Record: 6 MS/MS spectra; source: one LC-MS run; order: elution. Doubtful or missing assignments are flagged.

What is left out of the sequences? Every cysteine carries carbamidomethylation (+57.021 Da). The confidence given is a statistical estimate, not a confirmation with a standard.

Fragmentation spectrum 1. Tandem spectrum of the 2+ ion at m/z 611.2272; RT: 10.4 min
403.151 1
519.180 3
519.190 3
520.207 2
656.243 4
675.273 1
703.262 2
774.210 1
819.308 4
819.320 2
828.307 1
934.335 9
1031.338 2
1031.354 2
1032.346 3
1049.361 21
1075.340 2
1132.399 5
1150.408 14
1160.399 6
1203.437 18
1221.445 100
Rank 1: ATDDYHY[+79.9663]EK
Estimated probability: 99%
Elemental formula: C50H69N12O22P | Calculated monoisotopic mass: 1220.4387 Da | Residues the ladder does not order: Y7-E8
Fragment ions:
519.180 y3
656.243 y4
819.308 y5
934.335 y6
1049.361 y7
1150.408 y8
703.262 b6
1075.340 b8
1031.354 y7-H2O
1132.399 y8-H2O
675.273 a6
1221.445 precursor

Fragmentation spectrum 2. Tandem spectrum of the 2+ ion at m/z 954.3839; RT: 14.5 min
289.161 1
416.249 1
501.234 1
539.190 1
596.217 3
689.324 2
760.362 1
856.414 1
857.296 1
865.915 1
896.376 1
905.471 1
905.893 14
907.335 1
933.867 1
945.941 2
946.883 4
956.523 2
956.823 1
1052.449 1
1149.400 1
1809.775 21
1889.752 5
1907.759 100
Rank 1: RQS[+79.9663]SGS[+79.9663]ATNVASTPDNR
Estimated probability: 25%
Competing matches: RQSS[+79.9663]GS[+79.9663]ATNVASTPDNR (confidence 20%); RQS[+79.9663]SGSAT[+79.9663]NVASTPDNR (confidence 20%); RQSS[+79.9663]GSAT[+79.9663]NVASTPDNR (confidence 15%); another sequence or form (confidence 20%)
The site of the modification is ambiguous.
Fragment ions under the best match:
289.161 y2
501.234 y4
689.324 y6
760.362 y7
539.190 b4
596.217 b5
1907.759 precursor

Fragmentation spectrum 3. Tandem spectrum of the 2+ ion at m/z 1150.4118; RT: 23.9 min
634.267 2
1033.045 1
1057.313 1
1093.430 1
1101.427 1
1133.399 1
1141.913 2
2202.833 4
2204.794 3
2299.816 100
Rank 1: GSDSSLSGNS[+79.9663]DGGEEFCEEEK
Estimated probability: 50%
Competing matches: another sequence or form (confidence 50%)
Fragment ions:
634.267 b7
1101.427 precursor-H3PO4(2+)
1141.913 precursor-NH3(2+)
2299.816 precursor

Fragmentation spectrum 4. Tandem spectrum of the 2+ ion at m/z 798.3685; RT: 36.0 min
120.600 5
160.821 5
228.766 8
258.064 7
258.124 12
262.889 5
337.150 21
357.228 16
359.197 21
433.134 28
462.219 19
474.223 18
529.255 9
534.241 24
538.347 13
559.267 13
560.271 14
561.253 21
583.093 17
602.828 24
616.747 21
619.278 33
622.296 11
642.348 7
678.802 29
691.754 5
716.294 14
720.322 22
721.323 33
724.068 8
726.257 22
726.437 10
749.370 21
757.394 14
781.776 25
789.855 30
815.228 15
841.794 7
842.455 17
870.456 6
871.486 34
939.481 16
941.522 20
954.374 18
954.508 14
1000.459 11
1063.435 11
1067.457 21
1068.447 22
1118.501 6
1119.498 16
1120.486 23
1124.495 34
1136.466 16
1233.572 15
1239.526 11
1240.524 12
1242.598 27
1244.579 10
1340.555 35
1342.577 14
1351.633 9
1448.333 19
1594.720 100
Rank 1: LDKDGIPVSS[+79.9663]EAER
Estimated probability: 45%
Competing matches: LDKDGIPVS[+79.9663]SEAER (confidence 40%)
The site of the modification is ambiguous.
Fragment ions under the best match:
954.374 y8
1067.457 y9
534.241 y9(2+)
1124.495 y10
1239.526 y11
529.255 b5
642.348 b6
749.370 precursor-H3PO4(2+)
789.855 precursor-NH3(2+)
1240.524 y11 iso1

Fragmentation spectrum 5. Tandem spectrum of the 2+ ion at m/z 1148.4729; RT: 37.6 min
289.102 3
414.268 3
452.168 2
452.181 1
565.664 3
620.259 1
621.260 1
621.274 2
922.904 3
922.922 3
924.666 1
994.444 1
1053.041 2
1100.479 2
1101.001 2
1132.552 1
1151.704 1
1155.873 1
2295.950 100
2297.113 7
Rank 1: GCAYPAPY[+79.9663]LDEYGETDPGLK
Estimated probability: 30%
Competing matches: GCAYPAPYLDEY[+79.9663]GETDPGLK (confidence 15%); GCAYPAPYLDEYGET[+79.9663]DPGLK (confidence 15%); another sequence or form (confidence 40%)
The site of the modification is ambiguous.
Fragment ions under the best match:
414.268 y4
922.904 y16(2+)
289.102 b3
452.168 b4
620.259 b6

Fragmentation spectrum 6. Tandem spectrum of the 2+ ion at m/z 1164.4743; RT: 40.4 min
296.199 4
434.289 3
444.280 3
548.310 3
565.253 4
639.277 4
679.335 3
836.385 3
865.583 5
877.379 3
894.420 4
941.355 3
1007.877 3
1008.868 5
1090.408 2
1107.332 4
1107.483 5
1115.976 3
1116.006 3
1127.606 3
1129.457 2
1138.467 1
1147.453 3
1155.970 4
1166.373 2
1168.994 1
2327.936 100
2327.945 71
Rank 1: LSLFSDGDSSES[+79.9663]EDTLSSSER
Estimated probability: 35%
Competing matches: LSLFSDGDSS[+79.9663]ESEDTLSSSER (confidence 25%); LSLFSDGDS[+79.9663]SESEDTLSSSER (confidence 25%); another sequence or form (confidence 15%)
The site of the modification is ambiguous.
Fragment ions under the best match:
894.420 y8
1007.877 y18(2+)
548.310 b5
296.199 b3-H2O
1155.970 precursor-NH3(2+)
2327.945 precursor

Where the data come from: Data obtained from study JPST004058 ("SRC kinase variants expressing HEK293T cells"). The sample is from Homo sapiens. enzyme=trypsin.